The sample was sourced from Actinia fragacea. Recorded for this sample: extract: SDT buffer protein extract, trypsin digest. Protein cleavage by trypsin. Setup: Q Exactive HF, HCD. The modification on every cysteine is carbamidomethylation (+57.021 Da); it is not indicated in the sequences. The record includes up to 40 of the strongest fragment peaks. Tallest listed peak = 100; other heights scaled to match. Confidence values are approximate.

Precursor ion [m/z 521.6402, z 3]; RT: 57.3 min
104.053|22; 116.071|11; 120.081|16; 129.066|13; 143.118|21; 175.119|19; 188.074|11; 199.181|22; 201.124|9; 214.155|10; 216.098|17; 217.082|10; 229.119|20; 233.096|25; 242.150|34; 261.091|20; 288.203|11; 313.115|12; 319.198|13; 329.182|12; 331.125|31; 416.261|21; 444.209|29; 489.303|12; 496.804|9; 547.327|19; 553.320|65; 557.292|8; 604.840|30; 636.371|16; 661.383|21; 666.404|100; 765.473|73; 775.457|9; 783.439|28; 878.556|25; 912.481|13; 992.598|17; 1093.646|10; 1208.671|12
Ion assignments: y1 = 175.119; y2 = 288.203; y3 = 416.261; y4 = 553.320; y5 = 666.404; y6 = 765.473; y7 = 878.556; y8 = 992.598; y8^2 = 496.804; y9 = 1093.646; y9^2 = 547.327; y10 = 1208.671; y10^2 = 604.840; y11^2 = 661.383; b2 = 129.066; b3 = 242.150; a3 = 214.155; internal ID-28 = 201.124; internal TN = 216.098; internal DT = 217.082; internal ID = 229.119; internal DTN-18 = 313.115; internal TNL = 329.182; internal DTN = 331.125; internal IDTN = 444.209
Call: AGIIDTNLVLHQLR (firm, 99%)
Mods: none; Elemental formula: C69H119N21O20; Monoisotopic mass: 1561.8940 Da; Cleavages seen: 12 of 13; Precursor neutral mass: 1561.899 Da; Residues the ladder does not order: A1-G2